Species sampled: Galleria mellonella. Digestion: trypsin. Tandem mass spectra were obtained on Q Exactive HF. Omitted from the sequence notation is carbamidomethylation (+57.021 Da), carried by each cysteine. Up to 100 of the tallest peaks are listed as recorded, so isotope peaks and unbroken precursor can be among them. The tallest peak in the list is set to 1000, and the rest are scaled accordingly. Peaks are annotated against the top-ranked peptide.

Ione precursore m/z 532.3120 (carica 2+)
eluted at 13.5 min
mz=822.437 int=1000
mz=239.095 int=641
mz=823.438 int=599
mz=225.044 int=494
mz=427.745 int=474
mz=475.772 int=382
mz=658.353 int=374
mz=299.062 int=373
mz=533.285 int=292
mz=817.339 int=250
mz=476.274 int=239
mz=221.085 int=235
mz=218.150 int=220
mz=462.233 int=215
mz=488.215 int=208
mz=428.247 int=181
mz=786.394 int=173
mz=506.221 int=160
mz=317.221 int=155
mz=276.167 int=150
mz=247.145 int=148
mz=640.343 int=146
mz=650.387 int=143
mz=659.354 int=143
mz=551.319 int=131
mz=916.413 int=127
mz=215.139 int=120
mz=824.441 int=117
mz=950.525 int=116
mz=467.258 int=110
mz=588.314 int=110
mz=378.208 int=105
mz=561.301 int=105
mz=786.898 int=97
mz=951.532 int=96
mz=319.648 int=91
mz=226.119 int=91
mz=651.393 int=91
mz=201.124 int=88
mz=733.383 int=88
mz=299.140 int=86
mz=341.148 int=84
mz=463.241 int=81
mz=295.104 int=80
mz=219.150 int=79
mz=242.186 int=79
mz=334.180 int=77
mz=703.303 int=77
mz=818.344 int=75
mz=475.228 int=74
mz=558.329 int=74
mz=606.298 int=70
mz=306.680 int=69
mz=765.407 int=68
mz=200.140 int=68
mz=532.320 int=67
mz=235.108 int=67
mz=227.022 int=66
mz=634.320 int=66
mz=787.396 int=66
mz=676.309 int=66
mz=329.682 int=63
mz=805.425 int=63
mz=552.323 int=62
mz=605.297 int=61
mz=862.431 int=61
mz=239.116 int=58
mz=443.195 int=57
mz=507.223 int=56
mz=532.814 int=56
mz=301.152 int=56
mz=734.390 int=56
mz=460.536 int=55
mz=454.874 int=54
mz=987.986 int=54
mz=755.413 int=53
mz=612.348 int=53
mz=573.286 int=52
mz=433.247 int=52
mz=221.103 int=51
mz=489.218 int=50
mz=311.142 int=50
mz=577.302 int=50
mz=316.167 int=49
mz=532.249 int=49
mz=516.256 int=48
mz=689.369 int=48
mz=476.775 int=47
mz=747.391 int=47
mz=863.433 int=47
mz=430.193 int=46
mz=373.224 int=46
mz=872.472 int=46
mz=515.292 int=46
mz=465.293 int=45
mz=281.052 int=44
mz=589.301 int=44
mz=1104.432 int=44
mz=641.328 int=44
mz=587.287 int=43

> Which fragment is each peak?
y2 +AK = 218.150, y3 +V = 317.221, y5 +SF = 551.319, y5++ = 276.167, y6 +V = 650.387, y7 +D = 765.407, y8 +G = 822.437, y9 +K = 950.525, y9++ = 475.772, b2 +IK = 242.186, b7 = 747.391, y2-H2O = 200.140, y2-NH3 = 201.124, y8-NH3 = 805.425, y9-NH3++ = 467.258, int KGD = 301.152, int VSFV = 433.247, y9++ isotope = 476.274, y9++ 2nd isotope = 476.775, y5 isotope = 552.323, y6 isotope = 651.393, y8 isotope = 823.438, y8 2nd isotope = 824.441, y9 isotope = 951.532

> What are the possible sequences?
IKGDVSFVAK [99%]

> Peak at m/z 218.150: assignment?
The peak at m/z 218.150 is assigned to y2, which represents the last 2 residues (AK), charge 1+.

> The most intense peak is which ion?
The annotation at m/z 822.437 is y8, which stands for the last 8 residues (GDVSFVAK), charge 1+.